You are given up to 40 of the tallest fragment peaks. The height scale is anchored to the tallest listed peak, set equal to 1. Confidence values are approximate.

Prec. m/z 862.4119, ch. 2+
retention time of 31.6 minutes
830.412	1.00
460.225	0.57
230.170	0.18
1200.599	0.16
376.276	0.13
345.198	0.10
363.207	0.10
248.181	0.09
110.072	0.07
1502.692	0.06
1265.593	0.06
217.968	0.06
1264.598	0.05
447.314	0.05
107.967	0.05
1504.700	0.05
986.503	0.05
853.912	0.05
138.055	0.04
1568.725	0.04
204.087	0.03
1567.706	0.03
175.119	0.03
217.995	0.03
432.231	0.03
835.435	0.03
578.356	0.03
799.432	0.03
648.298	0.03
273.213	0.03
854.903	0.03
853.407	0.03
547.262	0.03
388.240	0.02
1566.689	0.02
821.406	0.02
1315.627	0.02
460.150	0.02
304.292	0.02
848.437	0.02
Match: (+229.16)-DN(+0.98)STM(+15.99)GYMMAK(+229.16)
Conf.: likely
Runners-up: (+229.16)-DN(+0.98)STMGYM(+15.99)MAK(+229.16) [unlikely]
Too few site-determining ions to place the modification firmly.
Peaks accounted for (top candidate): precursor-CH4SO++ (830.412) | b2 (460.225) | intact tag (230.170) | y9-CH4SO (1200.599) | y1 (376.276) | b1 (345.198) | y9 13C (1265.593) | y9 (1264.598) | y2 (447.314) | precursor-H2O++ 13C (853.912) | a2 (432.231) | y3 (578.356) | precursor-H2O++ (853.407) | b3 (547.262) | y10-CH4SO (1315.627)

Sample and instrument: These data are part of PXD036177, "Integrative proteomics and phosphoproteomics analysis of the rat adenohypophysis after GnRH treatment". The biological material was derived from Rattus norvegicus. Experimental condition: material: adenohypophysis; multiplexed conditions: negative control and GnRH (gonadorelin) treated. Protein digestion was performed with trypsin. Recorded with HCD fragmentation (instrument: Q Exactive HF).